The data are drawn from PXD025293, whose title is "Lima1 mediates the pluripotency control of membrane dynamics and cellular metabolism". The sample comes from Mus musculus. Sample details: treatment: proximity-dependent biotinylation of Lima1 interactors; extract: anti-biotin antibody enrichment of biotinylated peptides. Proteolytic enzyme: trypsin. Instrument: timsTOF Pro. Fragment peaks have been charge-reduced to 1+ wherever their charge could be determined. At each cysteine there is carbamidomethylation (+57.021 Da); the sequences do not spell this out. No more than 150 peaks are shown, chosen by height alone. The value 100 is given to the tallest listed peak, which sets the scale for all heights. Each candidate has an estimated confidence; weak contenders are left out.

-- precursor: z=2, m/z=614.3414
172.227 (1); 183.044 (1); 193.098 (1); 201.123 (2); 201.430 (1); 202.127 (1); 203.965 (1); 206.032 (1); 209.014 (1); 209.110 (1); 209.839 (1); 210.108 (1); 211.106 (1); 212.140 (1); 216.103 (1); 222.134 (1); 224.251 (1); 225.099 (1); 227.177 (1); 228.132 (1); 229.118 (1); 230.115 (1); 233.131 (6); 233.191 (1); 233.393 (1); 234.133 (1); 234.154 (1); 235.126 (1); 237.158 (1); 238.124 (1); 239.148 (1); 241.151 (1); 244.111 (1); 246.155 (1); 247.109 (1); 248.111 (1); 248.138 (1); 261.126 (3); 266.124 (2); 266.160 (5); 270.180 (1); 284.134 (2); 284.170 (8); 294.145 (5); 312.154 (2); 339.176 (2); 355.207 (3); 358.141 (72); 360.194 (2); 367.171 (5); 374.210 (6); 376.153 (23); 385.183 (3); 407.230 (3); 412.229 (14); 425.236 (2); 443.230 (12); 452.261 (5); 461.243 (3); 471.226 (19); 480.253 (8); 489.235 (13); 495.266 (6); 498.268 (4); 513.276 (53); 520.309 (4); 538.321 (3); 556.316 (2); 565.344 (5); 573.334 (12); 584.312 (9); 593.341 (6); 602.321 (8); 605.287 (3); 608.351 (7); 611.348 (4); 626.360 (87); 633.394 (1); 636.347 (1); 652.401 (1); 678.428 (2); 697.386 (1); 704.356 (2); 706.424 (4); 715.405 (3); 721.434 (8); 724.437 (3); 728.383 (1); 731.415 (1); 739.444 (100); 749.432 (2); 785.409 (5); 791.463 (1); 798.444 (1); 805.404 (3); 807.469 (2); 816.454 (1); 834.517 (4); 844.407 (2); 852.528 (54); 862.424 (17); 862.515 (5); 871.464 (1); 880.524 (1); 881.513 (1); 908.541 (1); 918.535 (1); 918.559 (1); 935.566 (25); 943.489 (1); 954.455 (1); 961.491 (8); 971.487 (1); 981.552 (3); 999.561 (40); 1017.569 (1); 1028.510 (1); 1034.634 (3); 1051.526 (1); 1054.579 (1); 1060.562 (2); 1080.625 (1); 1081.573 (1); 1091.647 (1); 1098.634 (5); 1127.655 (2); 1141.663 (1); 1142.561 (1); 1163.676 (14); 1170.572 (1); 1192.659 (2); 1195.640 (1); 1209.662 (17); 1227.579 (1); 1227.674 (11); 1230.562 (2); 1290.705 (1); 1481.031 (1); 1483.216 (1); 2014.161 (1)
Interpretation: EVM(+15.99)ILITGAHK
P(correct): 99%
Precursor error: -0.9 ppm; Matched intensity: 76%; Bond coverage: 10 of 10; Precursor neutral mass: 1226.668 Da
Peaks accounted for: 739.44 -> y7+, 626.36 -> y6+, 358.14 -> b3-H2O+, 852.53 -> y8+, 513.28 -> y5+, 999.56 -> y9+, 935.57 -> y9-CH4SO+, 376.15 -> b3+, 471.23 -> b4-H2O+, 412.23 -> y4+, 489.24 -> b4+, 1227.67 -> precursor+, 584.31 -> b5-H2O+, 721.43 -> y7-H2O+, 602.32 -> b5+, 284.17 -> y2+, 608.35 -> y6-H2O+, 495.27 -> y5-H2O+, 233.13 -> internal-M(+15.99)I-CO, 374.21 -> internal-M(+15.99)IL, 367.17 -> internal-TGAH, 266.16 -> y2-H2O+, 1098.63 -> y10+, 834.52 -> y8-H2O+, 355.21 -> y3+, 715.41 -> b6+, 261.13 -> internal-M(+15.99)I, 461.24 -> a4+, 538.32 -> b5-CH4SO+, 1034.63 -> y10-CH4SO+, 981.55 -> y9-H2O+, 360.19 -> internal-VM(+15.99)I, 201.12 -> a2+, 425.24 -> b4-CH4SO+, 312.15 -> b3-CH4SO+, 266.12 -> internal-GAH, 229.12 -> b2+, 247.11 -> internal-VM(+15.99), 798.44 -> b7-H2O+, 816.45 -> b7+, 211.11 -> b2-H2O+, 234.13 -> internal-M(+15.99)I-CO isotope, 1081.57 -> b10+, 248.11 -> internal-VM(+15.99) isotope, 227.18 -> internal-IL, 1017.57 -> b10-CH4SO+, 1080.63 -> y10-H2O+, 248.14 -> y5-H2O++, 202.13 -> a2+ isotope, 230.12 -> internal-TGA